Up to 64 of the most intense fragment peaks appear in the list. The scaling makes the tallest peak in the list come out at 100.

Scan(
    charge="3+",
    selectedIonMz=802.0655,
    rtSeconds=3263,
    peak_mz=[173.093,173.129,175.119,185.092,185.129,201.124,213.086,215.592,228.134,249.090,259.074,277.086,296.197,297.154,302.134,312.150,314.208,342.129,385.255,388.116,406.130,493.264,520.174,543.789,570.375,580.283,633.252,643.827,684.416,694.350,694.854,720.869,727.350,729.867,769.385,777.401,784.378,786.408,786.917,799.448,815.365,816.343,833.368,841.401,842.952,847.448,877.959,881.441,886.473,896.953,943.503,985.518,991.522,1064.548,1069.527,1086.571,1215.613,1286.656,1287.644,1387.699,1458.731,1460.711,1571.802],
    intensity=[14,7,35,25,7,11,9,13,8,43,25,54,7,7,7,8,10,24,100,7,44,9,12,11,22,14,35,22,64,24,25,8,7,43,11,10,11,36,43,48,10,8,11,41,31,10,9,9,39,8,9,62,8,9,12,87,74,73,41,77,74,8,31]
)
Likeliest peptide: M(ox)EENLSLLATAETWDNGKPIR
How sure: very strong, 99%
Not ruled out: none close
Chemical formula: C103H166N28O36S
Monoisotopic mass: 2403.1740 Da
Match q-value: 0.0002
Observed mass: 2403.175 Da
Ion assignments: 385.255 is y3 | 1086.571 is y9 | 1387.699 is y12 | 1215.613 is y10 | 1458.731 is y13 | 1286.656 is y11 | 684.416 is y6 | 985.518 is y8 | 277.086 is b2 | 799.448 is y7 | 406.130 is b3 | 249.090 is a2 | 729.867 is y13^2+ | 886.473 is y16^2+ | 786.408 is y14^2+ | 633.252 is b5 | 175.119 is y1 | 1571.802 is y14 | 842.952 is y15^2+ | 259.074 is b2-H2O | 694.854 is y12^2+ iso1 | 342.129 is b3-CH4SO | 694.350 is y12^2+ | 570.375 is y5 | 643.827 is y11^2+ | 173.093 is int(AT) | 1069.527 is y9-NH3 | 520.174 is b4 | 201.124 is int(LS) | 543.789 is y9^2+ | 833.368 is b7 | 777.401 is y14-H2O^2+ | 314.208 is int(LSL) | 815.365 is b7-H2O | 213.086 is b2-CH4SO | 493.264 is y8^2+ | 877.959 is y16-NH3^2+ | 1064.548 is y19^2+ | 816.343 is b7-NH3 | 720.869 is y13-H2O^2+ | 991.522 is y18-NH3^2+ | 228.134 is int(NL) | 388.116 is b3-H2O | 173.129 is int(LS-CO) | 302.134 is int(TAE) | 296.197 is int(LSL-H2O) | 185.129 is int(LA)

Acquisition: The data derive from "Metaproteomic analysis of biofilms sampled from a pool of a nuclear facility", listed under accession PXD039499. Experimental condition: organism: biofilm bacterial community (Sphingomonas, Caulobacter, Acidovorax); material: biofilm scraped from pool wall; setting: storage pool for radioactive materials in a nuclear facility. Digestion: trypsin. The instrument was Q Exactive HF.